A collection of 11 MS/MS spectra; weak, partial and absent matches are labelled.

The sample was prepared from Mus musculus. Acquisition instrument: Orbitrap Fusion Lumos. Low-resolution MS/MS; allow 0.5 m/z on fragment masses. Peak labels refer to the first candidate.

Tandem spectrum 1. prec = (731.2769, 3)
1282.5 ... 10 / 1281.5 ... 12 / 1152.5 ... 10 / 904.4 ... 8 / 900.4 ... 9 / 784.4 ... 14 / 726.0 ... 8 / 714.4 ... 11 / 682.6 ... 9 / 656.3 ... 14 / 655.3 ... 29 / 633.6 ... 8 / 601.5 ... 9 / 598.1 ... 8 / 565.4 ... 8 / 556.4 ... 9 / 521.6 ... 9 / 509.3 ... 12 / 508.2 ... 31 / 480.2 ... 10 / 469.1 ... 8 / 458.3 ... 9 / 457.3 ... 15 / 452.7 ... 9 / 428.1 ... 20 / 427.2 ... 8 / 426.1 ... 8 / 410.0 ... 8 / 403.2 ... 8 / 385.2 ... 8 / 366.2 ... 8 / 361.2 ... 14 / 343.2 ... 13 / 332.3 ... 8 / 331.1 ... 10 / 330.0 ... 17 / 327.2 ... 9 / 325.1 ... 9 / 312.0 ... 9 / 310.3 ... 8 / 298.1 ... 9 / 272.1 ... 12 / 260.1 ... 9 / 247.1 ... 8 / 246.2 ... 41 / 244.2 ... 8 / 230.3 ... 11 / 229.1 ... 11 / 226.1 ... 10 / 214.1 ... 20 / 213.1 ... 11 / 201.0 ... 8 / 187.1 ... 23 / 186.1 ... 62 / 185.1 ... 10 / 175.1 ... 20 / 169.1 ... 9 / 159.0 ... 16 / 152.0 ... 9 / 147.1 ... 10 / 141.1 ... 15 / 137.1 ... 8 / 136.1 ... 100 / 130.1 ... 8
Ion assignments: 186.1 = a2, 246.2 = y2, 508.2 = y4, 655.3 = y5, 175.1 = y1, 214.1 = b2, 457.3 = b9-H3PO4^2+, 656.3 = y5 M+1, 361.2 = y3, 784.4 = y6, 343.2 = y3-H2O, 509.3 = y4 M+1, 229.1 = y2-NH3, 327.2 = b3, 310.3 = b3-NH3
Call: NVLSDS[Phospho]VESS[Phospho]DDEFFDAR, 25%; alternatively NVLSDS[Phospho]VES[Phospho]SDDEFFDAR, 25%; alternatively NVLS[Phospho]DSVESS[Phospho]DDEFFDAR, 15%; alternatively NVLS[Phospho]DSVES[Phospho]SDDEFFDAR, 15%

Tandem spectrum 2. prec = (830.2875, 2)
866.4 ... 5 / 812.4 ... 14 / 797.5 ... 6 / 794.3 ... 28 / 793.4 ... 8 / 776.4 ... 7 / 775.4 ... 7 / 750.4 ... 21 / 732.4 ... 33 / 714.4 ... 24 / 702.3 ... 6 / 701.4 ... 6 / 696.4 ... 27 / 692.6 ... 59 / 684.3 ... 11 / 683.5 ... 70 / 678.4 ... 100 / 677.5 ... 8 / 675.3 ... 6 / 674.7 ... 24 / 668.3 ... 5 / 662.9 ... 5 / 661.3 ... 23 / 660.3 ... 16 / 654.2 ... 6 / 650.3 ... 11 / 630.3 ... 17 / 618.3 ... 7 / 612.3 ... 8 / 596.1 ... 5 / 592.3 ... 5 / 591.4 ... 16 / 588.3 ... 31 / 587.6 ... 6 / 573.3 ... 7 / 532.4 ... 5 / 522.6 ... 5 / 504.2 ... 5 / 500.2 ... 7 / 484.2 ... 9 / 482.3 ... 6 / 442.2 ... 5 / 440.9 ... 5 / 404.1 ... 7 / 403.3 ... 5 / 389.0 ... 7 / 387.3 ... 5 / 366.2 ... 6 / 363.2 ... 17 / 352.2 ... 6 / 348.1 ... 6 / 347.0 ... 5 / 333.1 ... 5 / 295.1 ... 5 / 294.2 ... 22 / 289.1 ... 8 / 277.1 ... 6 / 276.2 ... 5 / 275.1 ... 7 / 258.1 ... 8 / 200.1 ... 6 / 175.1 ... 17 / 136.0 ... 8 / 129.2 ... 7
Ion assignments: 683.5 = y10^2+, 692.6 = b10^2+, 674.7 = y10-H2O^2+, 294.2 = b2, 175.1 = y1, 363.2 = y3 or b3-H3PO4, 591.4 = y5, 660.3 = y6-H3PO4, 258.1 = y2-H2O, 129.2 = a1, 573.3 = y5-H2O, 500.2 = b4-H3PO4, 277.1 = b2-NH3, 797.5 = y7-H3PO4, 592.3 = y5 M+1
Call: RHS[Phospho]HS[Phospho]HS[Phospho]PMSTR, 85%; alternatively RHS[Phospho]HS[Phospho]HSPMS[Phospho]TR, 10%
Calculated monoisotopic mass: 1658.5576 Da

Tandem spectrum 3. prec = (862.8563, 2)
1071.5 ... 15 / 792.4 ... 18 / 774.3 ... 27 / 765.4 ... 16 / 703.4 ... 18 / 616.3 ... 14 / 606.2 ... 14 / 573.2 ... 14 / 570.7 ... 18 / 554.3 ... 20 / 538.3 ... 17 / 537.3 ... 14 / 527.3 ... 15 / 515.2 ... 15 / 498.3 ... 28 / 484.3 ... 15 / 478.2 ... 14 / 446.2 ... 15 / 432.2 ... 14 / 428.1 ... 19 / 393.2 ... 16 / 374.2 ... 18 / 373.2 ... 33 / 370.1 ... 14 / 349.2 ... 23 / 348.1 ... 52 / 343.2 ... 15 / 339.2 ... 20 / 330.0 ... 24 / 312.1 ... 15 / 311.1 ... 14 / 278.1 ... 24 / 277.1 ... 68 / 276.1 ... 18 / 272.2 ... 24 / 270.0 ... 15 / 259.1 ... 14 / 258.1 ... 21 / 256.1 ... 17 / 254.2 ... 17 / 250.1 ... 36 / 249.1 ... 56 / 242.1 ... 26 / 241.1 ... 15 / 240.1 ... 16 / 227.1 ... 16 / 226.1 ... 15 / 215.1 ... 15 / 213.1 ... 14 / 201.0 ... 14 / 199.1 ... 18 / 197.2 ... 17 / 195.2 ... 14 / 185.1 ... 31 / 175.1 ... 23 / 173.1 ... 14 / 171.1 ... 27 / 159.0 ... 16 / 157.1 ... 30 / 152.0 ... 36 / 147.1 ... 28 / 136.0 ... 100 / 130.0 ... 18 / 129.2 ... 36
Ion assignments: -
Call: none found

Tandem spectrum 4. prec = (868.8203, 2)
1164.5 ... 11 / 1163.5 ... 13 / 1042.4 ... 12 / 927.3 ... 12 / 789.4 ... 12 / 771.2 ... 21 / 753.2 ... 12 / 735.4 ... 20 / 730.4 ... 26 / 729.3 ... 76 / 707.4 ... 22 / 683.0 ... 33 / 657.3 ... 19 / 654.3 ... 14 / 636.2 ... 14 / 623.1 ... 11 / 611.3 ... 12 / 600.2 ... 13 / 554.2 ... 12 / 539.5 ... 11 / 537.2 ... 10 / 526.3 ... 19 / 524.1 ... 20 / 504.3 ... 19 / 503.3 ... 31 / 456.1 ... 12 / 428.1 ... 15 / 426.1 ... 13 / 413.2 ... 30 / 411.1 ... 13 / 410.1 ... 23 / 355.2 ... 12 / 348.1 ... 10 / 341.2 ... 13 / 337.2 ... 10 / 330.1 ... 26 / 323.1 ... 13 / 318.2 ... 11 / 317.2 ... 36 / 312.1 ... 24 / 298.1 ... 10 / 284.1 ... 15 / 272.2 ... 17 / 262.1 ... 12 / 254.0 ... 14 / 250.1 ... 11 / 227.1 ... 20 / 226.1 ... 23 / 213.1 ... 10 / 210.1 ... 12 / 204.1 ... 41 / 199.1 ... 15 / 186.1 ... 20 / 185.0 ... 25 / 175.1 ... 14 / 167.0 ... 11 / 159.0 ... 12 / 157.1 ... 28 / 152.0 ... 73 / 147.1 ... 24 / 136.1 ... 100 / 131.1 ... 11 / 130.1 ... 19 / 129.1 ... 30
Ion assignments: 729.3 = y7, 204.1 = y2, 317.2 = y3, 503.3 = y5, 129.1 = y1-H2O, 730.4 = y7 M+1, 147.1 = y1, 927.3 = y9-H3PO4, 1042.4 = y10-H3PO4
Call: GT[Phospho]PSSSDS[Phospho]EPEGELGK, 55%; alternatively GT[Phospho]PSSS[Phospho]DSEPEGELGK, 15%; alternatively GT[Phospho]PSS[Phospho]SDSEPEGELGK, 5%; alternatively GT[Phospho]PS[Phospho]SSDSEPEGELGK, 5%

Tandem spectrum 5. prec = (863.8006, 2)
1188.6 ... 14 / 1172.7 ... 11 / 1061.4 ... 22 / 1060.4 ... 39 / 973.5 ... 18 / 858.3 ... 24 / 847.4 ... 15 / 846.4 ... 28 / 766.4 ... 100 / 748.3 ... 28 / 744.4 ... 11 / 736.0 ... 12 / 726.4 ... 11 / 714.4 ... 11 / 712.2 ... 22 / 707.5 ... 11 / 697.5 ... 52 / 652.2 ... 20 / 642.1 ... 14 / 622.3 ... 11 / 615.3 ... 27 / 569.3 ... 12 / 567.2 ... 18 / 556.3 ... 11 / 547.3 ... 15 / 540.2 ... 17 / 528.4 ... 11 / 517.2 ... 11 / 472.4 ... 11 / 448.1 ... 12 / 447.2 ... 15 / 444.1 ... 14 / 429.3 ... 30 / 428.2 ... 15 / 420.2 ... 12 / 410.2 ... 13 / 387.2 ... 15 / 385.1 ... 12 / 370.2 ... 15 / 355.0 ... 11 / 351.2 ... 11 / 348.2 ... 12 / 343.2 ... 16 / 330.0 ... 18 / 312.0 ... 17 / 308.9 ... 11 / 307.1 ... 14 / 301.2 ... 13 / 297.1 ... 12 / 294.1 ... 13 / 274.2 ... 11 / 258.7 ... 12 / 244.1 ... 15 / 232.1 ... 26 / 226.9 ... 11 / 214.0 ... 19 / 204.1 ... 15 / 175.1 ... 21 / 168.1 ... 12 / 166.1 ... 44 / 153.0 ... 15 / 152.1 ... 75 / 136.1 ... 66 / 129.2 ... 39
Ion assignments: 1060.4 = y10-H3PO4, 429.3 = y4-H3PO4, 615.3 = y6-H3PO4, 232.1 = y2, 858.3 = y8-H3PO4, 1061.4 = y10-H3PO4 M+1, 175.1 = y1, 214.0 = b3-H3PO4, 973.5 = y9-H3PO4, 312.0 = b3, 343.2 = b4-H3PO4, 1188.6 = y11-H3PO4, 294.1 = b3-H2O, 301.2 = y3-H3PO4, 569.3 = b5, 744.4 = y7-H3PO4, 528.4 = y5-H3PO4
Call: SGS[Phospho]EQSDNESVQS[Phospho]GR, 55%; alternatively S[Phospho]GSEQSDNESVQS[Phospho]GR, 35%

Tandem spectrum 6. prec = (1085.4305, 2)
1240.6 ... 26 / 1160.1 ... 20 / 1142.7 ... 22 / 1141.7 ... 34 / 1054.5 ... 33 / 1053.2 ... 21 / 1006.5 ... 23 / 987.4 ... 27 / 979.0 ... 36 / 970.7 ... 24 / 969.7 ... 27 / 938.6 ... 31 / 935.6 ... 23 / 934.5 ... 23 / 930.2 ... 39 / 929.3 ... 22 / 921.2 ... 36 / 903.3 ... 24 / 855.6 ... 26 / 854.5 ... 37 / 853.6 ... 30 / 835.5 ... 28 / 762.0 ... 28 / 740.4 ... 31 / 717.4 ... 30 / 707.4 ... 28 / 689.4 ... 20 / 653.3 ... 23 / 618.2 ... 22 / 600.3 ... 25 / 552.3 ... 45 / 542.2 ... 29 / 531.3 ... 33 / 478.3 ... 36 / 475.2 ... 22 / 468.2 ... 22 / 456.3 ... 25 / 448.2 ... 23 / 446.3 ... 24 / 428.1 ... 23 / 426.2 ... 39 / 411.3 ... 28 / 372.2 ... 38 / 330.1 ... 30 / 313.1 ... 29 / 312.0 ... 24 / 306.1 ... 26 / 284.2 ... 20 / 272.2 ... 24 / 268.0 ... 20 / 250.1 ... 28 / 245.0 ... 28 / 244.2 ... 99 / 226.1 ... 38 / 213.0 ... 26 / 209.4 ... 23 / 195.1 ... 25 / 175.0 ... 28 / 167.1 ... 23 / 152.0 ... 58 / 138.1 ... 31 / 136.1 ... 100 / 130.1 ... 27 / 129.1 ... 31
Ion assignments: -
Call: unknown

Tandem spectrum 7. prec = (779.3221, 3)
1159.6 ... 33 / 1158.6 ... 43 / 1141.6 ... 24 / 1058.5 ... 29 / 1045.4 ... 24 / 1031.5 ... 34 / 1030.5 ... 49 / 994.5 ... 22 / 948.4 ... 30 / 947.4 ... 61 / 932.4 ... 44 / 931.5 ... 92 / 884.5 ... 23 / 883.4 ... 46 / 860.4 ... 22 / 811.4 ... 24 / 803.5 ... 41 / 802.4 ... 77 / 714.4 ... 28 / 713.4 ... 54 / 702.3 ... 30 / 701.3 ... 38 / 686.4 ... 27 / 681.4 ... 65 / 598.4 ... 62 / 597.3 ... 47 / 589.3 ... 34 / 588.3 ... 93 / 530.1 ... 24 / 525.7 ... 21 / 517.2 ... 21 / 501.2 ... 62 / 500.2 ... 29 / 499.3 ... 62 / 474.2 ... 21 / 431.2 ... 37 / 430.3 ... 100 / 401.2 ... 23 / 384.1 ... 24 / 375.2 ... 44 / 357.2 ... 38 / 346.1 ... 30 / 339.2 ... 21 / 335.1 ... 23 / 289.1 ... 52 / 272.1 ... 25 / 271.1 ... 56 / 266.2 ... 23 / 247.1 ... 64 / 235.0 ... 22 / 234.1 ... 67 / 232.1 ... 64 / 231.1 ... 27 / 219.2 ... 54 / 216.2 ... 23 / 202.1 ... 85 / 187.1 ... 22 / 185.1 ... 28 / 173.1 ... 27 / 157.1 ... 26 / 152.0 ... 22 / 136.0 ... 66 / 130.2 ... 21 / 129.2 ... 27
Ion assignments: 430.3 = y4, 202.1 = b2, 234.1 = y2, 499.3 = y5-H3PO4 or b5-H2O, 598.4 = y6-H3PO4, 947.4 = y9-H3PO4, 271.1 = b3-H2O, 713.4 = y7-H3PO4, 289.1 = b3, 597.3 = y5, 431.2 = y4 M+1, 948.4 = y9-H3PO4 M+1, 714.4 = y7-H3PO4 M+1, 185.1 = b2-NH3, 129.2 = y1-H2O, 1045.4 = y9, 384.1 = b4-H2O, 811.4 = y7, 216.2 = y2-H2O, 860.4 = y8-H3PO4, 517.2 = b5
Call: SNSLDDSTEDVQSM[Oxidation]DVS[Phospho]PVSK, 99%
Calculated monoisotopic mass: 2334.9410 Da

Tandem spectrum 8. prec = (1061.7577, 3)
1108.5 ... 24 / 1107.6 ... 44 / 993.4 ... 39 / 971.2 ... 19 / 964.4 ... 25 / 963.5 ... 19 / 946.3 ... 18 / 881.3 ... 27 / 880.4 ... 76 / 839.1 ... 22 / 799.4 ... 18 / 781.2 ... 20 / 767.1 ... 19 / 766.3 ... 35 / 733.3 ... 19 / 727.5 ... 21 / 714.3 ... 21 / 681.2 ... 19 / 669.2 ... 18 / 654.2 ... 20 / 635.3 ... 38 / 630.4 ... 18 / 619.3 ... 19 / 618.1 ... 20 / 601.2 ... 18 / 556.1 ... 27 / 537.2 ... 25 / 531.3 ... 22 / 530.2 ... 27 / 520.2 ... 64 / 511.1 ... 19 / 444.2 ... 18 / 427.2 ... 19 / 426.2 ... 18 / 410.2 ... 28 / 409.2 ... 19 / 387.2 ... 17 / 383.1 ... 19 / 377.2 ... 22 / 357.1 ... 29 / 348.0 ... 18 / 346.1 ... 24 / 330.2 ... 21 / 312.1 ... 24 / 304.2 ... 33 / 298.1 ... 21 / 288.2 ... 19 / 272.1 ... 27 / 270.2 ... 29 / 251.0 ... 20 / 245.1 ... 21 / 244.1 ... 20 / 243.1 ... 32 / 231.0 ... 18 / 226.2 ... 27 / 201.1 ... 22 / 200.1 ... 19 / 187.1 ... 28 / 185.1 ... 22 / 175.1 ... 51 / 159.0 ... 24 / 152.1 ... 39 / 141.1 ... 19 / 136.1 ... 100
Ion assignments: -
Call: no reliable match

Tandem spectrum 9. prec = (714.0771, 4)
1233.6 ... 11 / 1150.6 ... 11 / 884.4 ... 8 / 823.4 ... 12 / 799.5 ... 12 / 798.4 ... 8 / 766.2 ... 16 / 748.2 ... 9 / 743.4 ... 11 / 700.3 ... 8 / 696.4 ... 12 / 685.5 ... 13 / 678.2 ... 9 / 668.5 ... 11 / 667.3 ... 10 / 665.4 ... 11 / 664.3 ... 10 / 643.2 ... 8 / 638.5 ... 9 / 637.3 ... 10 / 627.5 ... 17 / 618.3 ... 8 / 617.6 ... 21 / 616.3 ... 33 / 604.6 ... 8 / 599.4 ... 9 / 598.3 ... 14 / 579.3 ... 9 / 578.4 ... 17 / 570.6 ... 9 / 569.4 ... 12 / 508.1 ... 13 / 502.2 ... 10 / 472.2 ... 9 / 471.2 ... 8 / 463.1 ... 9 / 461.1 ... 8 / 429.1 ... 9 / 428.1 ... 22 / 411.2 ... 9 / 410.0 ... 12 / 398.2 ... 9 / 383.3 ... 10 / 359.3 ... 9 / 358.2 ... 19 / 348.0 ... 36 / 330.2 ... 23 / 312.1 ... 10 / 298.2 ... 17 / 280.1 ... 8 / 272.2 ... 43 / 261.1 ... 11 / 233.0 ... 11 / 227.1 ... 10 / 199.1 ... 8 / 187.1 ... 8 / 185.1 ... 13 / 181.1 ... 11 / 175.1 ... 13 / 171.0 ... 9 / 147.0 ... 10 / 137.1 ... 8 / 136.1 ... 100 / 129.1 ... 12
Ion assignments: 136.1 = Imm-Y, 272.2 = y2, 617.6 = b13-H3PO4^2+, 298.2 = b3, 627.5 = y10^2+, 185.1 = b2, 175.1 = y1, 569.4 = b6, 1150.6 = b12, 1233.6 = b13-H3PO4, 664.3 = y12-H3PO4^2+, 280.1 = b3-H2O, 798.4 = y7-H3PO4
Call: SPLLSASHSGNVT[Phospho]PTAPPYLQESS[Phospho]PR, 55%; alternatively SPLLSASHSGNVT[Phospho]PTAPPYLQES[Phospho]SPR, 15%; alternatively SPLLSAS[Phospho]HSGNVTPTAPPYLQESS[Phospho]PR, 10%; alternatively SPLLSASHS[Phospho]GNVTPTAPPYLQESS[Phospho]PR, 5%

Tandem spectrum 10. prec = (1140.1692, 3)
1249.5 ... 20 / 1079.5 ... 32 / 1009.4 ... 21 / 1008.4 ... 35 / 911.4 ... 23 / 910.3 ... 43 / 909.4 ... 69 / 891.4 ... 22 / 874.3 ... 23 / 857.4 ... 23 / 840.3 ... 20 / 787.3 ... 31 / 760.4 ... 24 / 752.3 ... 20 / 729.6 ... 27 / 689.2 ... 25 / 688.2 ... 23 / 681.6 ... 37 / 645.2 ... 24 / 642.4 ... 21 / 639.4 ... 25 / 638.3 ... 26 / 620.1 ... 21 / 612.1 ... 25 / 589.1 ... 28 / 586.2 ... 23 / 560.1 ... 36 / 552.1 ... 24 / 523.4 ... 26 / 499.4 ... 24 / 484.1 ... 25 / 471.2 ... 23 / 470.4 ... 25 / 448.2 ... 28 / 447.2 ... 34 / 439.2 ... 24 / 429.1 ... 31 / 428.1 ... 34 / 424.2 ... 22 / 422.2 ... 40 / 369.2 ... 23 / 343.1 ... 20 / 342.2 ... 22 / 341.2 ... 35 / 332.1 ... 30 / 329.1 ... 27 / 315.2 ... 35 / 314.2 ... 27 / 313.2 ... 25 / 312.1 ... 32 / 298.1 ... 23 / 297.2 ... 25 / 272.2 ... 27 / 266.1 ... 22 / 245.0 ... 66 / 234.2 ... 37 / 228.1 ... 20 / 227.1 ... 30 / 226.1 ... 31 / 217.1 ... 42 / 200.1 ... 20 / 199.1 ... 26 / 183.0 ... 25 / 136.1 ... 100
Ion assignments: -
Call: no confident match

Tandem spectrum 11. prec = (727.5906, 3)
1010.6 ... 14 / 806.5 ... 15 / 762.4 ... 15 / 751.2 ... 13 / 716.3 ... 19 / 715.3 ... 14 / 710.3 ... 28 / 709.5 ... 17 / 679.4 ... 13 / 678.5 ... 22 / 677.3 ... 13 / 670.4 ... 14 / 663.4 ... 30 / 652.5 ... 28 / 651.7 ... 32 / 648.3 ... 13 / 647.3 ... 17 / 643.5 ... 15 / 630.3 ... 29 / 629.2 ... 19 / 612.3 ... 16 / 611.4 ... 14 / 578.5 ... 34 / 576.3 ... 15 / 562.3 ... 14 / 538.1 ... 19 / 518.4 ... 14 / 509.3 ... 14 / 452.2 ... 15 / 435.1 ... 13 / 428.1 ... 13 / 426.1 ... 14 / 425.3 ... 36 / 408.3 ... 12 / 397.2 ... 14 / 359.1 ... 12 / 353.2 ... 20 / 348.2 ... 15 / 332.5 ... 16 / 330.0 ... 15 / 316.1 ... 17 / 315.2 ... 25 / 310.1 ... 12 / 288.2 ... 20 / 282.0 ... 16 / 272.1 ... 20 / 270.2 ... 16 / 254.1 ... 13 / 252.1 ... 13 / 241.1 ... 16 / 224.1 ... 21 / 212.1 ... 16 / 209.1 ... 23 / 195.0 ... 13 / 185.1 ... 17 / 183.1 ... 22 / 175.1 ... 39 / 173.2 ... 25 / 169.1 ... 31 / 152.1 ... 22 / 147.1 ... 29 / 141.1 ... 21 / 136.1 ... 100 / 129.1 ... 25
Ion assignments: -
Call: unknown